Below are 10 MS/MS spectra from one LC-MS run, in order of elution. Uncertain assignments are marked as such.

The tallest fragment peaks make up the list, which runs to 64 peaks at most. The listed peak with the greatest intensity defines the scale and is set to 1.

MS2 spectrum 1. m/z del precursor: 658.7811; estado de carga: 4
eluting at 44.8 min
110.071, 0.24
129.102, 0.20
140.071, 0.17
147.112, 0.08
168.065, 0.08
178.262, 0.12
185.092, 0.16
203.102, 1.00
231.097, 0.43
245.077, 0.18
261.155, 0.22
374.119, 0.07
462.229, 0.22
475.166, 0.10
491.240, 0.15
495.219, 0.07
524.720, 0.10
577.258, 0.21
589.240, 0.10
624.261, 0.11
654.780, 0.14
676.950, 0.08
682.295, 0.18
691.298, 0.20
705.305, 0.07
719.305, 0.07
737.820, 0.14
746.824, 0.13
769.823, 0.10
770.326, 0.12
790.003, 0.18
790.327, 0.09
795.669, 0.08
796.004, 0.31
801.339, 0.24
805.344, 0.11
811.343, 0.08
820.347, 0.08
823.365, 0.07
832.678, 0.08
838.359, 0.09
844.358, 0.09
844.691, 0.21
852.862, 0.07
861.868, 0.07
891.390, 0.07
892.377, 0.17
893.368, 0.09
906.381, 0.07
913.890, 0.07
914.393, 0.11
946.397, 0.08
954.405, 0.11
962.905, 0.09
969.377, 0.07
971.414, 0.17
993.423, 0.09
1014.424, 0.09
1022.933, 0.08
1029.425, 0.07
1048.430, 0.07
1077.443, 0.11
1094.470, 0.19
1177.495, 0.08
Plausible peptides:
- TEDEIHEDTAHLM(ox)TTSNNN(deam)SNNK | 80%
- TEDEIHEDTAHLM(ox)TTSNNNSN(deam)NK | 10%
These differ only in where the modification sits.
Marked peaks, assuming the first: 147.112 y1 +K, 261.155 y2 +N, 462.229 y4 +SN, 577.258 y5 +N(deam), 691.298 y6 +N, 805.344 y7 +N, 892.377 y8 +S, 993.423 y9 +T, 1094.470 y10 +T, 954.405 y17²⁺, 1022.933 y18²⁺ +H, 682.295 y18³⁺, 801.339 y21³⁺ +DEI, 844.358 y22³⁺ +E, 231.097 b2 +TE, 475.166 b4 +DE, 969.377 b8, 769.823 b13²⁺, 820.347 b14²⁺ +T, 914.393 b16²⁺ +TS, 971.414 b17²⁺ +N, 129.102 y1-H2O, 1077.443 y10-NH3, 737.820 y13-NH3²⁺, 823.365 y15-H2O²⁺, 1014.424 y18-NH3²⁺, 811.343 b14-H2O²⁺, 861.868 b15-H2O²⁺, 962.905 b17-NH3²⁺, 203.102 a2, 245.077 internal-ED, 374.119 internal-EDE, 495.219 internal-DEIH, 110.071 Imm-H, 770.326 b13²⁺ iso1, 844.691 y22³⁺ iso1

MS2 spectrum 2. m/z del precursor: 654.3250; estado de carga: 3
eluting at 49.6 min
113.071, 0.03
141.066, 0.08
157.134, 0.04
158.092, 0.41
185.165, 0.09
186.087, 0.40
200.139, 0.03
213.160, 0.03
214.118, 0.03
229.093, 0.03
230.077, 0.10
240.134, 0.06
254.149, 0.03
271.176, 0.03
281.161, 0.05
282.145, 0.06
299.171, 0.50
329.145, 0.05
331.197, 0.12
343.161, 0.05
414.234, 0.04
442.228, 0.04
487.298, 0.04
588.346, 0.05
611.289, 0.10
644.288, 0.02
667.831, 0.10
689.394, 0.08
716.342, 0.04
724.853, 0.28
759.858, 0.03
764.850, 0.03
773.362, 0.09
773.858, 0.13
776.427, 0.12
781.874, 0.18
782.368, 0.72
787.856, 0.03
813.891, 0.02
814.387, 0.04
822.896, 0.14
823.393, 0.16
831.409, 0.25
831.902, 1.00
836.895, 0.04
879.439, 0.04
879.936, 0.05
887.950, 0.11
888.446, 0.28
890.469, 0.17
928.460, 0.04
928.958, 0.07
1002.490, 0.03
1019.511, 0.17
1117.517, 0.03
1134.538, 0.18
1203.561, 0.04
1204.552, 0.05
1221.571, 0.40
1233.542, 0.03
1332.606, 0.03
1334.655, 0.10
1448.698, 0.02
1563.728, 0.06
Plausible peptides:
- NAIVN(deam)NLSDENSTTRPSK | 98%
Modified residues: deamidation on N5
Precursor mass error: +1.7 ppm
Marked peaks: 331.197 y3 +PSK, 487.298 y4 +R, 588.346 y5 +T, 689.394 y6 +T, 776.427 y7 +S, 890.469 y8 +N, 1019.511 y9 +E, 1134.538 y10 +D, 1221.571 y11 +S, 611.289 y11²⁺, 1334.655 y12 +L, 667.831 y12²⁺, 1448.698 y13 +N, 724.853 y13²⁺, 1563.728 y14 +N(deam), 782.368 y14²⁺, 831.902 y15²⁺ +V, 888.446 y16²⁺ +I, 186.087 b2 +NA, 299.171 b3 +I, 1002.490 y9-NH3, 1117.517 y10-NH3, 1203.561 y11-H2O, 1204.552 y11-NH3, 716.342 y13-NH3²⁺, 773.362 y14-H2O²⁺, 773.858 y14-NH3²⁺, 822.896 y15-H2O²⁺, 823.393 y15-NH3²⁺, 879.439 y16-H2O²⁺, 879.936 y16-NH3²⁺, 281.161 b3-H2O, 282.145 b3-NH3, 158.092 a2, 271.176 a3, 185.165 internal-IV-CO, 213.160 internal-IV, 230.077 internal-N(deam)N, 329.145 internal-VN(deam)N, 343.161 internal-N(deam)NL, 442.228 internal-IVN(deam)N

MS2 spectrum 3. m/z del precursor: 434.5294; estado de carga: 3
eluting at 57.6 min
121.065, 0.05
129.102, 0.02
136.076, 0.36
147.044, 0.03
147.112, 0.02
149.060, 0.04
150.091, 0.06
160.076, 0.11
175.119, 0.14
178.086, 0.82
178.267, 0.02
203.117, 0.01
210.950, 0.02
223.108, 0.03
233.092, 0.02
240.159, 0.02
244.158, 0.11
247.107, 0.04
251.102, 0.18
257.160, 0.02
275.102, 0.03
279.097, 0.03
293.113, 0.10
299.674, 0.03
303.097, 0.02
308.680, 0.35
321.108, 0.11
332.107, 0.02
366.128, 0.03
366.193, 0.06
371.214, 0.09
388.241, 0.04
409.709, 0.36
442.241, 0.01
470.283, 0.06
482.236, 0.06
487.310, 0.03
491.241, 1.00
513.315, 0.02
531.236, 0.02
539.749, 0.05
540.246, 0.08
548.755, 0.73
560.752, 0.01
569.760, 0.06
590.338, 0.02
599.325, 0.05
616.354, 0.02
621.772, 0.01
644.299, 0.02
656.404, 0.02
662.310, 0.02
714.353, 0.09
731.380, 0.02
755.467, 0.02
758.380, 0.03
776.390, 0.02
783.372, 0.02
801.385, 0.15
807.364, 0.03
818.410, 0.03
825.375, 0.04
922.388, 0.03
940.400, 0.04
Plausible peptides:
- (ac)-YDYSDEVGRR | 85%
- something else | 15%
Modified residues: acetylation on the N-terminus
Precursor mass error: -1.6 ppm
Marked peaks: 175.119 y1 +R, 388.241 y3 +GR, 487.310 y4 +V, 244.158 y4²⁺, 616.354 y5 +E, 308.680 y5²⁺, 731.380 y6 +D, 366.193 y6²⁺, 818.410 y7 +S, 409.709 y7²⁺, 491.241 y8²⁺ +Y, 548.755 y9²⁺ +D, 321.108 b2 +(ac)-YD, 371.214 y3-NH3, 470.283 y4-NH3, 599.325 y5-NH3, 299.674 y5-H2O²⁺, 714.353 y6-NH3, 801.385 y7-NH3, 482.236 y8-H2O²⁺, 539.749 y9-H2O²⁺, 540.246 y9-NH3²⁺, 303.097 b2-H2O, 178.086 a1, 293.113 a2, 223.108 internal-YS-CO, 233.092 internal-YS-H2O, 251.102 internal-YS, 279.097 internal-DY, 332.107 internal-SDE, 366.128 internal-DYS, 442.241 internal-EVGR, 136.076 Imm-Y

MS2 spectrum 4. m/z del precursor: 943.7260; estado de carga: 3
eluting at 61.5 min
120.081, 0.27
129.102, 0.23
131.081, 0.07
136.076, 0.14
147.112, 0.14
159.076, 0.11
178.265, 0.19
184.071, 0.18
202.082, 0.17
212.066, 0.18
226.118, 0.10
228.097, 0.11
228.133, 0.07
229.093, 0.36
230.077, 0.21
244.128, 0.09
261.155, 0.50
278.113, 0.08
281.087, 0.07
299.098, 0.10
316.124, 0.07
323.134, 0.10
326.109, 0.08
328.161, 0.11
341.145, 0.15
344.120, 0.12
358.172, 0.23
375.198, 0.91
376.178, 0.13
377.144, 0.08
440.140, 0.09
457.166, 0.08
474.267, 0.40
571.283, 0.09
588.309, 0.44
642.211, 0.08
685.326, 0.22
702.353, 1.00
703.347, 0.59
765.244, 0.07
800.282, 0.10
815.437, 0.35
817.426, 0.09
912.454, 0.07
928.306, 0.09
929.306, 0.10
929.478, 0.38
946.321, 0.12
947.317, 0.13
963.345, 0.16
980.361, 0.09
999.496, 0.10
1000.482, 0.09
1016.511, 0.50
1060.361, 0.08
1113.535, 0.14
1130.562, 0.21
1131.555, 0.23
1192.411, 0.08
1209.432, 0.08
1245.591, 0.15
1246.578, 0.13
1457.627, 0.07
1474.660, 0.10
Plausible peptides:
- GTSNNN(deam)NNYNNFDNN(deam)NSNINNVNNK | 15%
- GTSNNNN(deam)NYNNFDNN(deam)NSNINNVNNK | 10%
- GTSNN(deam)NNNYNNFDNN(deam)NSNINNVNNK | 10%
- GTSN(deam)NNNNYNNFDNN(deam)NSNINNVNNK | 5%
- something else | 60%
These differ only in where the modification sits.
Marked peaks, assuming the first: 147.112 y1 +K, 261.155 y2 +N, 131.081 y2²⁺, 375.198 y3 +N, 474.267 y4 +V, 588.309 y5 +N, 702.353 y6 +N, 815.437 y7 +I, 929.478 y8 +N, 1016.511 y9 +S, 1130.562 y10 +N, 1245.591 y11 +N(deam), 1474.660 y13 +DN, 159.076 b2 +GT, 980.361 b9, 129.102 y1-H2O, 244.128 y2-NH3, 358.172 y3-NH3, 571.283 y5-NH3, 685.326 y6-NH3, 912.454 y8-NH3, 1113.535 y10-NH3, 1457.627 y13-NH3, 228.097 b3-H2O, 457.166 b5-NH3, 800.282 b8-NH3, 963.345 b9-NH3, 184.071 internal-SN-H2O, 202.082 internal-SN, 228.133 internal-NI, 229.093 internal-NN, 230.077 internal-NN(deam), 278.113 internal-NY, 316.124 internal-SNN, 328.161 internal-NNV, 344.120 internal-NNN(deam), 377.144 internal-NFD, 120.081 Imm-F, 136.076 Imm-Y

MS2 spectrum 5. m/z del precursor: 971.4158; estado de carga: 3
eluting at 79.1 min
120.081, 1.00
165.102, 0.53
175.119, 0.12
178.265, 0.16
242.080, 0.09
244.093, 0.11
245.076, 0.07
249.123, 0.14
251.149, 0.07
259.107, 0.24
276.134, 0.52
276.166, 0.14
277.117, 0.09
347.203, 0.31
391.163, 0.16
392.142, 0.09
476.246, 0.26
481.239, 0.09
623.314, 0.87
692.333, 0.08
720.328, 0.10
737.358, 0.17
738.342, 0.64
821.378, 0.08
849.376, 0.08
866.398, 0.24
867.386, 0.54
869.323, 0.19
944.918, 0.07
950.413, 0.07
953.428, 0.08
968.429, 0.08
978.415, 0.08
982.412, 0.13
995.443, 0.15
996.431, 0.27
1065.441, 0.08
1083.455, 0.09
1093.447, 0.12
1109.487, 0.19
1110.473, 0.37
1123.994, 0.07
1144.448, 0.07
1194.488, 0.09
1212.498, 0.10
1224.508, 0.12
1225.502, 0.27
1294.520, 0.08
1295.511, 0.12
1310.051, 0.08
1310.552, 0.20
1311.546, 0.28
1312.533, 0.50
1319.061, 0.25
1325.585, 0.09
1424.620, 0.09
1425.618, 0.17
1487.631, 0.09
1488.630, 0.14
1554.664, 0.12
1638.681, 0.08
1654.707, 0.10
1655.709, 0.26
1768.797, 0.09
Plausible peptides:
- FQDEEQTEHLTELSDNEEN(deam)FEATR | 90%
- FQDEEQTEHLTELSDN(deam)EENFEATR | 10%
These differ only in where the modification sits.
Modified residues: deamidation on N19
Precursor mass error: -0.4 ppm
Marked peaks, assuming the first: 175.119 y1 +R, 276.166 y2 +T, 347.203 y3 +A, 476.246 y4 +E, 623.314 y5 +F, 738.342 y6 +N(deam), 867.386 y7 +E, 996.431 y8 +E, 1110.473 y9 +N, 1225.502 y10 +D, 1312.533 y11 +S, 1425.618 y12 +L, 1554.664 y13 +E, 1655.709 y14 +T, 1768.797 y15 +L, 953.428 y16²⁺ +H, 276.134 b2 +FQ, 391.163 b3 +D, 1144.448 b9, 1487.631 b12 +LTE, 1319.061 b22²⁺, 165.102 y3-H2O²⁺, 720.328 y6-H2O, 849.376 y7-H2O, 978.415 y8-H2O, 1093.447 y9-NH3, 1294.520 y11-H2O, 1295.511 y11-NH3, 1638.681 y14-NH3, 944.918 y16-NH3²⁺, 1123.994 y19-NH3²⁺, 259.107 b2-NH3, 950.413 b16-NH3²⁺, 1310.051 b22-H2O²⁺, 244.093 internal-QD, 245.076 internal-DE, 249.123 internal-FE-CO, 251.149 internal-HL, 277.117 internal-FE, 481.239 internal-TEHL, 120.081 Imm-F, 1310.552 b22-H2O²⁺ iso1, 1488.630 b12 iso1

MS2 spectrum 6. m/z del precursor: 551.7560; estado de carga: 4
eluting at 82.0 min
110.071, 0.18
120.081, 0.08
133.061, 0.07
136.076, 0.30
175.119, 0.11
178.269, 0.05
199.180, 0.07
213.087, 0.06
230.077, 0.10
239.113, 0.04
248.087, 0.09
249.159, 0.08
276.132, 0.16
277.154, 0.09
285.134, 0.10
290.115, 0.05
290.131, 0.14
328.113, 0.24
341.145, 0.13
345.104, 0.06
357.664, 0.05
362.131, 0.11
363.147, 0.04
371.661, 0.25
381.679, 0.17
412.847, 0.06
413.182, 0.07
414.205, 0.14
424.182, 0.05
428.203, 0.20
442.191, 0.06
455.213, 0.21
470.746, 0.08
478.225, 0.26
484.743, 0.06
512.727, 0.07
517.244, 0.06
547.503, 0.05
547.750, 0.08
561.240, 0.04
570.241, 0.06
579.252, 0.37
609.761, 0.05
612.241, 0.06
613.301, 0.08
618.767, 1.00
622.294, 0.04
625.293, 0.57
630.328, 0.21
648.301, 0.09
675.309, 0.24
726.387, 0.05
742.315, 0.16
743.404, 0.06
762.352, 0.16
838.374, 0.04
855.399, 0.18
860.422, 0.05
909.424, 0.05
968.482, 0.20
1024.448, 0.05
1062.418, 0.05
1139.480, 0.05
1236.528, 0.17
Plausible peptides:
- KN(-nh3)DTHYLLPDDFHFSTDR | 70%
- something else | 30%
Marked peaks: 175.119 y1 +R, 478.225 y4 +STD, 625.293 y5 +F, 762.352 y6 +H, 381.679 y6²⁺, 909.424 y7 +F, 455.213 y7²⁺, 1024.448 y8 +D, 512.727 y8²⁺, 1139.480 y9 +D, 570.241 y9²⁺, 1236.528 y10 +P, 618.767 y10²⁺, 412.847 y10³⁺, 675.309 y11²⁺ +L, 341.145 b3 +KN(-nh3)D, 442.191 b4 +T, 579.252 b5 +H, 290.131 b5²⁺, 742.315 b6 +Y, 371.661 b6²⁺, 855.399 b7 +L, 428.203 b7²⁺, 968.482 b8 +L, 484.743 b8²⁺, 648.301 b11²⁺ +PDD, 609.761 y10-H2O²⁺, 424.182 b4-H2O, 213.087 b4-NH3²⁺, 561.240 b5-H2O, 363.147 b6-NH3²⁺, 838.374 b7-NH3, 547.503 parent-NH3⁴⁺, 239.113 internal-TH, 249.159 internal-YL-CO, 277.154 internal-YL, 285.134 internal-FH, 328.113 internal-PDD, 612.241 internal-PDDFH, 110.071 Imm-H, 120.081 Imm-F, 136.076 Imm-Y, 413.182 y10³⁺ iso1, 547.750 parent-NH3⁴⁺ iso1

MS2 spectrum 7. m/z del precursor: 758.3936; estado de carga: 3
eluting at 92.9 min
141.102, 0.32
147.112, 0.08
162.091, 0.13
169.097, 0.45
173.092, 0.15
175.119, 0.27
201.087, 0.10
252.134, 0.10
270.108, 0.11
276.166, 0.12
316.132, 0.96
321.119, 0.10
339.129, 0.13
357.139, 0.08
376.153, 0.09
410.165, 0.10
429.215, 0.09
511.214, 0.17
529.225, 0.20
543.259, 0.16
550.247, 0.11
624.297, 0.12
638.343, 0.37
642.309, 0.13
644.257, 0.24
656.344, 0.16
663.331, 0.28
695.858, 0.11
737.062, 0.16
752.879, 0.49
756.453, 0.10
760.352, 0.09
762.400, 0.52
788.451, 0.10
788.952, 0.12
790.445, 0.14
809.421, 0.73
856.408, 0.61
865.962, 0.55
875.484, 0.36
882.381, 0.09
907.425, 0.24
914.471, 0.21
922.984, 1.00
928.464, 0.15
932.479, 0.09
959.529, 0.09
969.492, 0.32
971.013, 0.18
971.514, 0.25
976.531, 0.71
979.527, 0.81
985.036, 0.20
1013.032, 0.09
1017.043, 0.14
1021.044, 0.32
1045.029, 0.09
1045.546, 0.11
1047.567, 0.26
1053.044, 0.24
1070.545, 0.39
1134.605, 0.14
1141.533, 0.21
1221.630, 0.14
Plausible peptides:
- (+26)-AAM(ox)LNLINDNNTRPYILER | 85%
- something else | 15%
Modified residues: an acetaldehyde adduct on the N-terminus and oxidation on M3
Precursor mass error: -1.9 ppm
Marked peaks: 175.119 y1 +R, 790.445 y6, 638.343 y10²⁺, 695.858 y11²⁺ +D, 752.879 y12²⁺ +N, 809.421 y13²⁺ +I, 865.962 y14²⁺ +L, 922.984 y15²⁺ +N, 979.527 y16²⁺ +L, 1053.044 y17²⁺ +M(ox), 169.097 b2 +(+26)-AA, 316.132 b3 +M(ox), 429.215 b4 +L, 543.259 b5 +N, 656.344 b6 +L, 914.471 y15-NH3²⁺, 971.013 y16-NH3²⁺, 1021.044 y17-CH4SO²⁺, 252.134 b3-CH4SO, 141.102 a2, 737.062 parent-CH4SO³⁺, 971.514 y16-NH3²⁺ iso1

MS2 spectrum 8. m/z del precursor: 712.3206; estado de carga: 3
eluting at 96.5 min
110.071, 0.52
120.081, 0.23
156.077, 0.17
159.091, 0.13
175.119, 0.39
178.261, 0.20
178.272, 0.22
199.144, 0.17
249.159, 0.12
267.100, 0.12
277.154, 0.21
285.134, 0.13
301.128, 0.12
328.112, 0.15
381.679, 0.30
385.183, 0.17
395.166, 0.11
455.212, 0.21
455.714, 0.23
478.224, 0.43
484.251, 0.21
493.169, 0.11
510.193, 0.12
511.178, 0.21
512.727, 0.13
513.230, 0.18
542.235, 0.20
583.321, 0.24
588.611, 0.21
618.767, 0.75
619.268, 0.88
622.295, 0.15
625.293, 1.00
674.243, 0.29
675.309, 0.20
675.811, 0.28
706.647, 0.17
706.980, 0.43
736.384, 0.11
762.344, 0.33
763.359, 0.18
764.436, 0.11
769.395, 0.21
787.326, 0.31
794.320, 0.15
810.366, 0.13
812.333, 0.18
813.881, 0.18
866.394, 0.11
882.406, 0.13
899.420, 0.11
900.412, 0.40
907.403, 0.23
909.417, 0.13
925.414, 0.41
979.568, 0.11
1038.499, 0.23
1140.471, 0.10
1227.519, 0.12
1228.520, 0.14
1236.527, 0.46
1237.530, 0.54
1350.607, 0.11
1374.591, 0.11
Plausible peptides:
- (ac)-NDTHYLLPDDFHFSTDR | 65%
- something else | 35%
Marked peaks: 175.119 y1 +R, 478.224 y4 +STD, 625.293 y5 +F, 762.344 y6 +H, 381.679 y6²⁺, 909.417 y7 +F, 455.212 y7²⁺, 512.727 y8²⁺ +D, 1236.527 y10 +PD, 618.767 y10²⁺, 675.309 y11²⁺ +L, 510.193 b4, 899.420 b7 +YLL, 493.169 b4-NH3, 706.647 parent-NH3³⁺, 328.112 internal-PDD, 110.071 Imm-H, 120.081 Imm-F, 455.714 y7²⁺ iso1, 619.268 y10²⁺ iso1, 675.811 y11²⁺ iso1, 706.980 parent-NH3³⁺ iso1, 1237.530 y10 iso1

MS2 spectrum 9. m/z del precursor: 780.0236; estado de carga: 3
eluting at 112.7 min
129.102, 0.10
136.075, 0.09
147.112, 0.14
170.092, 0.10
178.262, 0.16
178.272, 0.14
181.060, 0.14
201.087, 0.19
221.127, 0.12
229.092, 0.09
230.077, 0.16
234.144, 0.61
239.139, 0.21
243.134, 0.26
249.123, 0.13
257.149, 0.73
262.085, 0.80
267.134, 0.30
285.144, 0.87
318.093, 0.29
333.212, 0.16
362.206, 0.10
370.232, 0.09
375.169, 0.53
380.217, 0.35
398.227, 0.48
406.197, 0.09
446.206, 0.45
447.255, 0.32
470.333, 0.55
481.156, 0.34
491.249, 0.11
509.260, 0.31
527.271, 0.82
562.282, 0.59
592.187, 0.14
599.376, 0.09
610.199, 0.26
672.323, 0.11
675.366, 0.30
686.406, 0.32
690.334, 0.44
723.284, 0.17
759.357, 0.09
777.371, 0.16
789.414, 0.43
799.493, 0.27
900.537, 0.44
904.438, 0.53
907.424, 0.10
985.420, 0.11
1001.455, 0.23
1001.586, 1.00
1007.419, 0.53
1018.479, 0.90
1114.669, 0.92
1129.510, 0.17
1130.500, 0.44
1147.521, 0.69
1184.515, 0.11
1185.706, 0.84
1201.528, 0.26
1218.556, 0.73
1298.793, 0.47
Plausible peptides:
- (ac)-ELLEYSDDIAENDNLDNVSK | 65%
- something else | 35%
Marked peaks: 147.112 y1 +K, 234.144 y2 +S, 333.212 y3 +V, 447.255 y4 +N, 562.282 y5 +D, 675.366 y6 +L, 789.414 y7 +N, 904.438 y8 +D, 1018.479 y9 +N, 1147.521 y10 +E, 1218.556 y11 +A, 285.144 b2 +(ac)-EL, 398.227 b3 +L, 527.271 b4 +E, 690.334 b5 +Y, 777.371 b6 +S, 1007.419 b8 +DD, 129.102 y1-H2O, 1001.455 y9-NH3, 1129.510 y10-H2O, 1130.500 y10-NH3, 1201.528 y11-NH3, 267.134 b2-H2O, 380.217 b3-H2O, 509.260 b4-H2O, 672.323 b5-H2O, 759.357 b6-H2O, 257.149 a2, 370.232 a3, 201.087 internal-AE, 230.077 internal-ND, 243.134 internal-LE, 318.093 internal-SDD, 406.197 internal-LEY, 481.156 internal-YSDD, 136.075 Imm-Y

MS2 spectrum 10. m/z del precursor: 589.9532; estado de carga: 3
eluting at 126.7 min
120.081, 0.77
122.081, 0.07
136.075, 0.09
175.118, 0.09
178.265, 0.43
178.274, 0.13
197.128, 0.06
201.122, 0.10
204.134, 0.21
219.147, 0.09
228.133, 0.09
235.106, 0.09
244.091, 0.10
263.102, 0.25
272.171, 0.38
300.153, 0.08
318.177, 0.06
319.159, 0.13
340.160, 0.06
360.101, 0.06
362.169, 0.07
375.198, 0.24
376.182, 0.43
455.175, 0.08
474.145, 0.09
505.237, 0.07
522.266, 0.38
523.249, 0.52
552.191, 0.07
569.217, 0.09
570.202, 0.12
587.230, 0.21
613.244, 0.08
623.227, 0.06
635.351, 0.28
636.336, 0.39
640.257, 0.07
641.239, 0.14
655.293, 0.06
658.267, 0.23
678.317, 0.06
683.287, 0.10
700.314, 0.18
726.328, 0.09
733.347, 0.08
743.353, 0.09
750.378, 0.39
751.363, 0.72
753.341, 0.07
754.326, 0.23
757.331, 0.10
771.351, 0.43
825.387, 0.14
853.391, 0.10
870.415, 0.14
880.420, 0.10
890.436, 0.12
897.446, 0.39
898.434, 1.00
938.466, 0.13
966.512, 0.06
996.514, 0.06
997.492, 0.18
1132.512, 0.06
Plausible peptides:
- LNEDDLAVFDLFGN(deam)GK | 95%
Modified residues: deamidation on N14
Precursor mass error: +0.8 ppm
Marked peaks: 204.134 y2 +GK, 319.159 y3 +N(deam), 376.182 y4 +G, 523.249 y5 +F, 636.336 y6 +L, 751.363 y7 +D, 898.434 y8 +F, 997.492 y9 +V, 228.133 b2 +LN, 587.230 b5 +EDD, 700.314 b6 +L, 771.351 b7 +A, 870.415 b8 +V, 1132.512 b10 +FD, 733.347 y7-H2O, 880.420 y8-H2O, 455.175 b4-NH3, 569.217 b5-H2O, 570.202 b5-NH3, 683.287 b6-NH3, 753.341 b7-H2O, 754.326 b7-NH3, 853.391 b8-NH3, 743.353 a7, 235.106 internal-FD-CO, 244.091 internal-NE, 263.102 internal-FD, 300.153 internal-DLA, 360.101 internal-EDD, 362.169 internal-VFD, 474.145 internal-NEDD, 120.081 Imm-F

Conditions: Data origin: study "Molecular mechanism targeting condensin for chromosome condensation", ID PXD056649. Organism of origin: Saccharomyces cerevisiae. Experimental condition: material: recombinant Sgo1 (350-590) with Ycg1 (6-932, delta 499-555)-Brn1 (384-529); treatment: BS3 crosslinking; extract: gel band, trypsin digest. Proteolysis: trypsin. The peptides were measured on Orbitrap Fusion Lumos.